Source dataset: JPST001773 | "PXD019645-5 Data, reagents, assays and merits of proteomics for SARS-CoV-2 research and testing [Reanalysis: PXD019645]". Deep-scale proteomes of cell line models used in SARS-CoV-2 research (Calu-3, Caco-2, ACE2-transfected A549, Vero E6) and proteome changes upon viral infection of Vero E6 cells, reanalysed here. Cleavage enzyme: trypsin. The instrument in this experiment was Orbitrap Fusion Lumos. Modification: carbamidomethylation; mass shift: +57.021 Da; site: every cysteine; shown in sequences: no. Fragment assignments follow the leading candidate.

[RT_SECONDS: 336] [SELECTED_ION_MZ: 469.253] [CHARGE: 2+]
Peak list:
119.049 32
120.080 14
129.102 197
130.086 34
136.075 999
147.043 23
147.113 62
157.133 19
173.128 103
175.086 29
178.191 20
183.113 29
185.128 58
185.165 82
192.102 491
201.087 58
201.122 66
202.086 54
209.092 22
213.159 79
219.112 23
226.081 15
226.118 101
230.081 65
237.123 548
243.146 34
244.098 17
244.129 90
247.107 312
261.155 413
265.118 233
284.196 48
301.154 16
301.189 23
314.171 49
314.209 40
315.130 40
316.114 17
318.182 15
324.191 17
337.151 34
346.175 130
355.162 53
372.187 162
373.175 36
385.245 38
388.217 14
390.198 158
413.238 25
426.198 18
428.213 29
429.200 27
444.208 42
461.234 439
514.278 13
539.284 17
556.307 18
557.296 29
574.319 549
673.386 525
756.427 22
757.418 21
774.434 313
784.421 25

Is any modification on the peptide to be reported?
No modification to report.

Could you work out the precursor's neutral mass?
A neutral mass of 936.491 Da follows from (m/z − 1.00728) × 2.

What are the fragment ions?
y1-H2O = 129.10; y1-NH3 = 130.09; Y immonium = 136.08; y1 = 147.11; int LA-CO = 157.13; int TV-CO = 173.13; int TV-H2O = 183.11; int LA = 185.13; int VL-CO = 185.17; int AE = 201.09; int TV = 201.12; int VL = 213.16; a2 = 237.12; y2-H2O = 243.15; y2-NH3 = 244.13; b2-H2O = 247.11; y2 = 261.16; b2 = 265.12; int VLA = 284.20; int LAE = 314.17; int TVL = 314.21; int AEN = 315.13; b3-H2O = 346.18; y3-H2O = 372.19; y3-NH3 = 373.18; int TVLA = 385.25; y3 = 390.20; int VLAE = 413.24; int LAEN = 428.21; y4-NH3 = 444.21; y4 = 461.23; y5-H2O = 556.31; y5-NH3 = 557.30; y5 = 574.32; y6 = 673.39; y7-H2O = 756.43; y7 = 774.43

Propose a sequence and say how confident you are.
1) YTVLAENK | very high, 99%